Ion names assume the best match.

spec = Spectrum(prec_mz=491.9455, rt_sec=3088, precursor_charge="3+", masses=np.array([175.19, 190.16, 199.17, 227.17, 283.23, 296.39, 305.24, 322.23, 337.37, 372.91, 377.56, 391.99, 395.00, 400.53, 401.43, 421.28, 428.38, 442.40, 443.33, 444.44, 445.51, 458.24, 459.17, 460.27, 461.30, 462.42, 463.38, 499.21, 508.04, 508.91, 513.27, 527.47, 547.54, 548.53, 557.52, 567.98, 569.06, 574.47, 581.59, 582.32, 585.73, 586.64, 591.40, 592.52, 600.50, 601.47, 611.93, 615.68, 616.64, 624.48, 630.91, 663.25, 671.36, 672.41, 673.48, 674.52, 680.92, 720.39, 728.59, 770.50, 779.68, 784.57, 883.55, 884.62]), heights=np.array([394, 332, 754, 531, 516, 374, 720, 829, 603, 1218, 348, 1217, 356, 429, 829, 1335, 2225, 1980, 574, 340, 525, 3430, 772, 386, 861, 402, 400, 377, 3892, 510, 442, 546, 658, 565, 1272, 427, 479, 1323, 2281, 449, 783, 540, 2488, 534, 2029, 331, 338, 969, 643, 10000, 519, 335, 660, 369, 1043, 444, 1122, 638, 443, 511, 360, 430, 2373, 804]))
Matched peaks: {"y1": 175.19, "y2": 322.23, "y3": 421.28, "y10^2+": 624.48, "y11^2+": 680.92, "b2": 227.17, "b6": 720.39, "b9^2+": 527.47, "y2-17": 305.24, "y4-17": 461.30, "a2": 199.17, "y7^2+ or b7^2+": 442.40, "y5 or b5": 591.40, "y7 or b7": 883.55}
Leading candidate: LLVHQEYLGVFR
Estimated confidence: 0.99
Other candidates: nothing close
PTMs: none
Elemental formula: C70H108N18O17
Theoretical neutral mass: 1472.8140 Da
Precursor mass error: +0.5 ppm
Share of listed intensity explained: 38%
Protein match: Paraflagellar rod protein PR40 (O81156)
Position in protein: 165-176

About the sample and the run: The sample was sourced from Euglena gracilis. Experimental condition: strain: Z1; medium: Hutner's medium; material: flagellar fraction. Digestion protease: trypsin. Instrument used: LTQ Orbitrap Velos. Fragmentation used: CID. Fragments were measured at unit resolution, so match them within 0.5 m/z.